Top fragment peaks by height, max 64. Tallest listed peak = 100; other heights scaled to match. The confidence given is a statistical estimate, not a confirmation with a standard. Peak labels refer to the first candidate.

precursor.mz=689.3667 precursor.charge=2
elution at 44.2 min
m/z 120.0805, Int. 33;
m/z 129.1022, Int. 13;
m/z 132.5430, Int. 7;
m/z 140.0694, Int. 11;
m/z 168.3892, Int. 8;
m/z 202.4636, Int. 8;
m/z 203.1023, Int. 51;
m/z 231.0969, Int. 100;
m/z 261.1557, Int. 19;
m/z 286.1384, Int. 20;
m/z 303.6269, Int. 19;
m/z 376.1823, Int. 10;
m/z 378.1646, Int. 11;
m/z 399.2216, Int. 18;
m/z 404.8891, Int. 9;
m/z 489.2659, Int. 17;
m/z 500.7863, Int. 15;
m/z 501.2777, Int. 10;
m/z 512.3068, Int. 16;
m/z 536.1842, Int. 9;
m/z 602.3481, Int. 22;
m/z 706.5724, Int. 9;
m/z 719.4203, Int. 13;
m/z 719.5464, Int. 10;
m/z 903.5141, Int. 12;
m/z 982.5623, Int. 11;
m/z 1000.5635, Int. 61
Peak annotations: {"y2+": 261.16, "y3+": 376.18, "y4+": 489.27, "y5+": 602.35, "y8+": 903.51, "y9+": 1000.56, "y9++": 500.79, "b2+": 231.10, "b3+": 378.16, "y1-H2O+": 129.10, "y9-H2O+": 982.56, "a2+": 203.10, "int(PST)": 286.14, "int(PSTL)": 399.22, "int(PSTLI)": 512.31, "immonium F": 120.08}
Candidates:
1. TEFPSTLIIDNK (0.99)
Modifications: none | Formula: C62H100N14O21 | Monoisotopic mass: 1376.7187 Da | Share of listed intensity explained: 79% | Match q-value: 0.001 | Protein's organism: Dictyostelium discoideum | Precursor neutral mass: 1376.719 Da

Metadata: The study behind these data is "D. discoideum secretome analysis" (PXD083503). The sample was sourced from Dictyostelium discoideum. The peptides result from digestion with trypsin. The instrument used was Q Exactive.